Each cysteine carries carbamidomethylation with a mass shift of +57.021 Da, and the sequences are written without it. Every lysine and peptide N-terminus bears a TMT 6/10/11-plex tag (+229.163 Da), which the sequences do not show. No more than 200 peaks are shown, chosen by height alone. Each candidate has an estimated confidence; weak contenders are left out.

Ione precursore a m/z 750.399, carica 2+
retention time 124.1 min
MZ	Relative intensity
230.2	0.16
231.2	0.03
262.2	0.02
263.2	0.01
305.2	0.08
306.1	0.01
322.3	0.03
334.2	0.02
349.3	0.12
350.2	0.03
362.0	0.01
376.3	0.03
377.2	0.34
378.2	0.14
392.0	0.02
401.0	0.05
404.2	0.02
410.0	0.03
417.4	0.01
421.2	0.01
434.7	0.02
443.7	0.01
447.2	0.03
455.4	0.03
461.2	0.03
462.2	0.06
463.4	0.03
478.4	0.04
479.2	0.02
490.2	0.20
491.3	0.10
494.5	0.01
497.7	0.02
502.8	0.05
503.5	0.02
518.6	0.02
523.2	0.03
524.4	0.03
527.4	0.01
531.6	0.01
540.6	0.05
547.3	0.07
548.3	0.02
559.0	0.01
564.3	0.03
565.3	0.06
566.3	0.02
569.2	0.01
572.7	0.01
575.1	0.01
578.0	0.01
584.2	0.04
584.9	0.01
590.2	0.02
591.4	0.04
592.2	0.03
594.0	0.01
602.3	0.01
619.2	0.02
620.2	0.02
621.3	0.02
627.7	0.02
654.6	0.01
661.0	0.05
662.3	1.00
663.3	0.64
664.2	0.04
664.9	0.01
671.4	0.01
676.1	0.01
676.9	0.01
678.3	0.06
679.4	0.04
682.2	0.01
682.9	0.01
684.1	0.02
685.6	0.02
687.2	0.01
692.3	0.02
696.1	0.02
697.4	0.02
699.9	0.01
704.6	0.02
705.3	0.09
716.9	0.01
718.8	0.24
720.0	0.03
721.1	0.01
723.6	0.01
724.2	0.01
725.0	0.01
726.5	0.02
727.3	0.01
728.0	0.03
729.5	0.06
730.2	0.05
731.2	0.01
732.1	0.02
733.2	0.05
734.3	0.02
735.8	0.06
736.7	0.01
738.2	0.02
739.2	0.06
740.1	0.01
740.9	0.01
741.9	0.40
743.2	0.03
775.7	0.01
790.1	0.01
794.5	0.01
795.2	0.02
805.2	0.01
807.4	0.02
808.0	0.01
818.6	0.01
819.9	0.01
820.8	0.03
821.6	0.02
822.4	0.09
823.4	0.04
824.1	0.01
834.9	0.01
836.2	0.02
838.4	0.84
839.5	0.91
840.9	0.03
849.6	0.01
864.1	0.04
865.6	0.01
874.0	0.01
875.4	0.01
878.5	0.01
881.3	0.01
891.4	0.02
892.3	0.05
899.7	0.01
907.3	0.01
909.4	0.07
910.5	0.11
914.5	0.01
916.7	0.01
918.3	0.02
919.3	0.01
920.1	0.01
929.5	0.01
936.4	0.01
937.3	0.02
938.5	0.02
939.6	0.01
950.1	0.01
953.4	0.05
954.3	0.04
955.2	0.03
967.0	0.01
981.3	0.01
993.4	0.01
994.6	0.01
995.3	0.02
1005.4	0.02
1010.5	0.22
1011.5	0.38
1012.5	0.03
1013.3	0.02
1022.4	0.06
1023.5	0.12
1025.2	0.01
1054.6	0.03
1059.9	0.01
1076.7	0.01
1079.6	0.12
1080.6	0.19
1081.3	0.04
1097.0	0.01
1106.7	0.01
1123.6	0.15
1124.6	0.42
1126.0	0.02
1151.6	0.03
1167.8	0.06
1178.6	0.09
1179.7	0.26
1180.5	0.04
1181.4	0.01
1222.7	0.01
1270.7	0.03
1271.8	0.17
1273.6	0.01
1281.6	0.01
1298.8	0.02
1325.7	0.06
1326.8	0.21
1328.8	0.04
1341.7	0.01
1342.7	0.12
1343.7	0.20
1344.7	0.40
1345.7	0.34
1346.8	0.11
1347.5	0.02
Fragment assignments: 349.3: a1; 377.2: b1; 461.2: y4-NH3; 462.2: a2; 478.4: y4; 479.2: y4 13C; 490.2: b2; 547.3: b3; 548.3: b3 13C; 591.4: y5; 662.3: b4; 678.3: y6; 822.4: b5; 823.4: b5 13C; 838.4: y7; 891.4: b6-H2O; 909.4: b6; 953.4: y8; 1010.5: y9; 1022.4: b7; 1079.6: b8; 1123.6: y10; 1178.6: b9; 1325.7: b10
Peptide matches:
1) FLGDCSLGVFR: 0.99
Modifications: only the fixed ones
Chemical formula: C65[13C]4H107N16[15N]O18S
Theoretical neutral mass: 1498.7805 Da
Explained intensity: 30%
Cleavages seen: 10 of 10
Neutral mass: 1498.783 Da

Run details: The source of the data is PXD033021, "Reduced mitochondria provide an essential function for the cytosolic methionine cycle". The specimen is from Paratrimastix pyriformis. Conditions of this sample: material: cells; tmt channels: differential centrifugation subcellular fractions (LOPIT). The digestion used trypsin. For these measurements the instrument was Orbitrap Fusion and fragmentation was done by CID. Low-resolution MS/MS; allow 0.5 m/z on fragment masses.